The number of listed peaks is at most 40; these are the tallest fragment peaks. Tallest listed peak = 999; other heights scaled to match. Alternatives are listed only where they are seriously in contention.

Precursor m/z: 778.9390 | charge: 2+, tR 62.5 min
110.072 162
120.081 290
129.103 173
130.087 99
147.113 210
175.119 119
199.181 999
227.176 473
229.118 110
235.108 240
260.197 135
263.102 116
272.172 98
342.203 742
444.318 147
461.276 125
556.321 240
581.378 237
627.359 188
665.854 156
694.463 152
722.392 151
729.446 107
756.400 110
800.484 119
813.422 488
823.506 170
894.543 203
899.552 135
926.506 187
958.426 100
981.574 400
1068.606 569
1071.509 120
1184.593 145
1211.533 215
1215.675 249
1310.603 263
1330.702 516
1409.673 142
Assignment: LLDFSSAEIHALLK
Assignment confidence: 0.99
Cleavages seen: 13 of 13
Protein match: Ornithine carbamoyltransferase (argI, Q7MZ18)
Residues: 12-25
Measured neutral mass: 1555.863 Da
Order taken from the database: none
Labelled peaks:
110.072 162 immonium H
120.081 290 immonium F
129.103 173 y1-H2O
130.087 99 y1-NH3
147.113 210 y1
175.119 119 unassigned
199.181 999 a2
227.176 473 b2
229.118 110 internal LD
235.108 240 internal FS
260.197 135 y2
263.102 116 internal DF
272.172 98 unassigned
342.203 742 b3
444.318 147 y4
461.276 125 unassigned
556.321 240 unassigned
581.378 237 y5
627.359 188 unassigned
665.854 156 y12(2+)
694.463 152 y6
722.392 151 y13(2+)
729.446 107 unassigned
756.400 110 unassigned
800.484 119 unassigned
813.422 488 unassigned
823.506 170 y7
894.543 203 y8
899.552 135 unassigned
926.506 187 unassigned
958.426 100 unassigned
981.574 400 y9
1068.606 569 y10
1071.509 120 unassigned
1184.593 145 b11
1211.533 215 unassigned
1215.675 249 y11
1310.603 263 unassigned
1330.702 516 y12
1409.673 142 unassigned

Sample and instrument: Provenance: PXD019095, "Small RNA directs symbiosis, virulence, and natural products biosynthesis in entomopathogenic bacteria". Organism(s): Photorhabdus laumondii. Enzyme: trypsin. Analysis was carried out on Q Exactive.